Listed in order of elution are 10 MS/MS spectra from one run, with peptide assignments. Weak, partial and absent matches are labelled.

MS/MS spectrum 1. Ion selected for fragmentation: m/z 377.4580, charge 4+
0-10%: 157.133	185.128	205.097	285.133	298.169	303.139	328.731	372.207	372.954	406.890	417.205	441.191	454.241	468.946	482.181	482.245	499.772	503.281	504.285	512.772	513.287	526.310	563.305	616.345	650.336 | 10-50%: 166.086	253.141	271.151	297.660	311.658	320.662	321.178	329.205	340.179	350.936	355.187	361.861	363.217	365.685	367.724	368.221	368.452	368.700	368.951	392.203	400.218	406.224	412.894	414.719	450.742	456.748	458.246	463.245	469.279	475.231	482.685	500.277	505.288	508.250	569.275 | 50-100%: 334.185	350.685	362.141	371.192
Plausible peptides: {"RNPNLTAREVSLH": "45%"}
Peak assignments: 406.224: y_7++, 456.748: y_8++, 513.287: y_9++, 412.894: y_11+++, 271.151: b_2, 482.245: b_4, 298.169: b_5++, 504.285: y_9-H2O++, 253.141: b_2-H2O, 340.179: b_6-NH3++, 372.954: prec-H2O++++

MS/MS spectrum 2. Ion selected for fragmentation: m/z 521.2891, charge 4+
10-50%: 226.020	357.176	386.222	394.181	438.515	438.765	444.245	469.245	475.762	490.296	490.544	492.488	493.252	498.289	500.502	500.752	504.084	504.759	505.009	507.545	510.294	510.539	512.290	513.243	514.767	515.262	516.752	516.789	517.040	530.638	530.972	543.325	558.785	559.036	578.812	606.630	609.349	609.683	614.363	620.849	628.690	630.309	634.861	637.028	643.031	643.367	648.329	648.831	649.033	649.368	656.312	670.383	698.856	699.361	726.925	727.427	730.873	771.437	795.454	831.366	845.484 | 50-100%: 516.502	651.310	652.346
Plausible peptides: {"VGALRQRFPNTVIHVHTH": "90%"}
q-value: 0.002 | Cleavage: one end was not made by the enzyme
Peak assignments: 394.181: y_3, 493.252: y_4, 630.309: y_5, 620.849: b_11++, 670.383: b_12++, 726.925: b_13++, 795.454: b_14++, 530.638: b_14+++, 609.349: b_16+++, 643.031: b_17+++, 516.789: prec-H2O++++, 517.040: prec-NH3++++, 530.972: b_14+++ iso1, 609.683: b_16+++ iso1, 643.367: b_17+++ iso1, 727.427: b_13++ iso1

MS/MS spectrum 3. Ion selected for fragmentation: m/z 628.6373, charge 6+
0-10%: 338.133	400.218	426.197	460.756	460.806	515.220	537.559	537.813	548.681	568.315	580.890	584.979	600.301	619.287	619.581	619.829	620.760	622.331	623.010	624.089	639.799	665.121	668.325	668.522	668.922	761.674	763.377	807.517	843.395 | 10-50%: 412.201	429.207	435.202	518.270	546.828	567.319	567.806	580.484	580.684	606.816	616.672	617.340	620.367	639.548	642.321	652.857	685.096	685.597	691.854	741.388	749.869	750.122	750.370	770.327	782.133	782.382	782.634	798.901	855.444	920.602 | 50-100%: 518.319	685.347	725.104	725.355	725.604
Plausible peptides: {"VQSNPDEVC[+57.0215]PAGWKPGDKTM[+15.9949]KPDPKGSKEYFSAV as its M+1 isotope": "55%"}
Peak assignments: 606.816: y_11++, 518.270: y_14+++, 429.207: b_4, 770.327: b_7

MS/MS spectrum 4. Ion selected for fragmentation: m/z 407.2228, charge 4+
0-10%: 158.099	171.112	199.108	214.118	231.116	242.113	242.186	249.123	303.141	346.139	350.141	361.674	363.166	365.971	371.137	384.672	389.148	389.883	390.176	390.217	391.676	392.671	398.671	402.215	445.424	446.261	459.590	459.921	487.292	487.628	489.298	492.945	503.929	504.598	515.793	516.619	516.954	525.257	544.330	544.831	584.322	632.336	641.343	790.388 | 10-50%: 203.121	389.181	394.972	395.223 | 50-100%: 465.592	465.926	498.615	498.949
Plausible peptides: {"MVGGIHEVVEKADKL as its M+1 isotope": "85%"}
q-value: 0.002
Peak assignments: 446.261: y_4, 515.793: y_9++, 584.322: y_10++, 389.883: y_10+++, 465.592: y_13+++, 498.615: y_14+++, 231.116: b_2, 242.186: y_2-H2O, 203.121: a_2, 214.118: internal-VGG, 390.217: y_10+++ iso1, 465.926: y_13+++ iso1, 498.949: y_14+++ iso1

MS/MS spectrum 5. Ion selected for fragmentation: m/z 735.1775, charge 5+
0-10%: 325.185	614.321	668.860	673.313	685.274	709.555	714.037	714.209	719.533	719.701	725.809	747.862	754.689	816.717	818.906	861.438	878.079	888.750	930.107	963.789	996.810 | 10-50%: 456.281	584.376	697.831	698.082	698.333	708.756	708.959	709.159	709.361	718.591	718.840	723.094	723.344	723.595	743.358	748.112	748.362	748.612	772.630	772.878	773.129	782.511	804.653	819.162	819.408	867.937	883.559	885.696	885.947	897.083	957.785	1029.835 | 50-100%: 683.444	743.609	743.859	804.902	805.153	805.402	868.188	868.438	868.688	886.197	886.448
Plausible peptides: {"DDSDGSDGRDVSRKAALTTSVQGQGGAGVTVVKGPVAL as its M+1 isotope": "60%"}
Peak assignments: 456.281: y_5, 584.376: y_6, 683.444: y_7, 782.511: y_8, 883.559: y_9, 754.689: b_22+++, 878.079: b_27+++, 897.083: b_28+++, 930.107: b_29+++, 963.789: b_30+++, 996.810: b_31+++, 1029.835: b_32+++

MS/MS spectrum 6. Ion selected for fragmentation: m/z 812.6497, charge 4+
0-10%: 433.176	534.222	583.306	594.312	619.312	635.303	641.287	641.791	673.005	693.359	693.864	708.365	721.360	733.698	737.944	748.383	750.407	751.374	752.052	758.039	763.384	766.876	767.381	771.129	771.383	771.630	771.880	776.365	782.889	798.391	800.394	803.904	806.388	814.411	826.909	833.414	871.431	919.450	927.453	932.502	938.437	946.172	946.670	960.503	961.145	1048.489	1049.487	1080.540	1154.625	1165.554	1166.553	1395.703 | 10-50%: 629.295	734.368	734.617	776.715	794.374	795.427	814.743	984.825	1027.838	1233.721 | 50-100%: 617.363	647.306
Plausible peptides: {"VSRAENFDQLRRPDDGATAVEIGNPATAEF as its M+1 isotope": "85%"}
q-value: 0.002
Peak assignments: 635.303: y_6, 919.450: y_9, 1048.489: y_10, 733.698: b_20+++, 776.715: b_21+++, 814.411: b_22+++, 833.414: b_23+++, 871.431: b_24+++, 927.453: b_26+++, 961.145: b_27+++, 984.825: b_28+++, 1027.838: b_29+++, 814.743: b_22+++ iso1, 1049.487: y_10 iso1

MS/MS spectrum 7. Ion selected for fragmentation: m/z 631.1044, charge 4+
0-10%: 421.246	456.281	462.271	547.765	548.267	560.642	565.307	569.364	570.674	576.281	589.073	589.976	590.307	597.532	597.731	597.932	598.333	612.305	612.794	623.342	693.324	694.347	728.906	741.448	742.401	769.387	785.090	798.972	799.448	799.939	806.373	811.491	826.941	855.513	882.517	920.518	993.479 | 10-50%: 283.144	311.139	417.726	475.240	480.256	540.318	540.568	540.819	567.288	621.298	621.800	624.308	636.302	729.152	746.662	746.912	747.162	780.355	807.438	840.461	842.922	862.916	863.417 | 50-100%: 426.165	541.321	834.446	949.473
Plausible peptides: no peptide assigned

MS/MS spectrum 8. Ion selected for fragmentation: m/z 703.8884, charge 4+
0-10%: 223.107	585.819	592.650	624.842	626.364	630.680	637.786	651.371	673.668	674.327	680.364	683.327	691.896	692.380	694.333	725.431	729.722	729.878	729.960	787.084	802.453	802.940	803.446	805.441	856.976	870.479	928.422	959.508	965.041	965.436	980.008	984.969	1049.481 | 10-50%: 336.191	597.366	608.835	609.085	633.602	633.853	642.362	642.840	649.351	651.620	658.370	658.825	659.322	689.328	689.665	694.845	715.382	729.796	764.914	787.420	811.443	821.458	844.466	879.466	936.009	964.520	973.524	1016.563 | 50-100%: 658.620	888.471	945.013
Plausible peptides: {"LAGVREVKDMAIVAQTGLGAARSHVVY as its M+1 isotope": "90%"}
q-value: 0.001
Peak assignments: 959.508: y_9, 715.382: y_14++, 764.914: y_15++, 821.458: y_16++, 856.976: y_17++, 980.008: y_19++, 626.364: b_6, 725.431: b_7, 585.819: b_11++, 642.362: b_12++, 691.896: b_13++, 870.479: b_17++, 811.443: b_24+++, 844.466: b_25+++, 633.853: b_12-NH3++

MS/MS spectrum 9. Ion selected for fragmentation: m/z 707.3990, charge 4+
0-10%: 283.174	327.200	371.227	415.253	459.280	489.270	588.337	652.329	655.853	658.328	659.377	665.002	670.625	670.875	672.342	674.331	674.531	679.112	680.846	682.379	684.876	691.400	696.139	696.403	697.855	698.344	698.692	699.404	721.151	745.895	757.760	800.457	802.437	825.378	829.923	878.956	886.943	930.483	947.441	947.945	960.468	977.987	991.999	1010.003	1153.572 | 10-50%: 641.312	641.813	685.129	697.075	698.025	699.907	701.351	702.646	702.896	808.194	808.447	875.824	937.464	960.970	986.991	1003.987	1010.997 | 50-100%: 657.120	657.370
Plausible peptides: {"VTPEKAQAGLVKLVEEAAAEAVKAKGAF as its M+1 isotope": "25%"}
Peak assignments: 745.895: y_15++, 802.437: y_16++, 691.400: y_21+++, 757.760: y_23+++, 800.457: y_24+++, 875.824: y_26+++, 657.120: y_26++++, 682.379: y_27++++, 489.270: b_10-H2O++, 702.646: prec-H2O++++, 702.896: prec-NH3++++, 657.370: y_26++++ iso1

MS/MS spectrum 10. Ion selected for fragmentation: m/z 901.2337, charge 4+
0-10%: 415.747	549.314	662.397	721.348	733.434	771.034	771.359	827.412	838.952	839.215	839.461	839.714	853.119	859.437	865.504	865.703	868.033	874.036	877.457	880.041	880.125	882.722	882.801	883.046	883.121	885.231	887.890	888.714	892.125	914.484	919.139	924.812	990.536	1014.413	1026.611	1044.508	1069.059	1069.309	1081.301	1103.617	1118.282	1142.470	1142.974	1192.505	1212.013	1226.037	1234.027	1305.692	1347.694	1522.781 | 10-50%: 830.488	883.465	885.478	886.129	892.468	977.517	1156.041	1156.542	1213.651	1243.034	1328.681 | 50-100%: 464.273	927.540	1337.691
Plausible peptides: {"M[+15.9949]TPEQAKLEGLIDEIIRGKGDYTVPPAIVRQF as its M+1 isotope": "90%"}
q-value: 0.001
Peak assignments: 549.314: y_4, 662.397: y_5, 733.434: y_6, 830.488: y_7, 415.747: y_7++, 927.540: y_8, 464.273: y_8++, 1026.611: y_9, 1118.282: y_30+++, 1044.508: b_9, 977.517: b_17++, 1337.691: b_24++, 892.125: b_24+++, 1328.681: b_24-H2O++

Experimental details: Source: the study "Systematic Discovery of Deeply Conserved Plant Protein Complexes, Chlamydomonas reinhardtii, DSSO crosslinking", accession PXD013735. The sample is from Chlamydomonas reinhardtii. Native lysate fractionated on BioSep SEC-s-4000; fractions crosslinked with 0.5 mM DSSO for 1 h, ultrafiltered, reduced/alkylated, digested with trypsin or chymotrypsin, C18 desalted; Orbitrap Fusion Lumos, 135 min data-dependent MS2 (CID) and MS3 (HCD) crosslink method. Sample conditions: run type: fraction series; strain: UTEX 90; material: whole-cell native extract; treatment: DSSO crosslinking (0.5 mM, 1 hour); extract: size exclusion chromatography fraction of native extract; fraction: SEC fraction 19. Proteins were cut into peptides with chymotrypsin. The spectra come from Orbitrap Fusion Lumos, and fragmentation was by CID.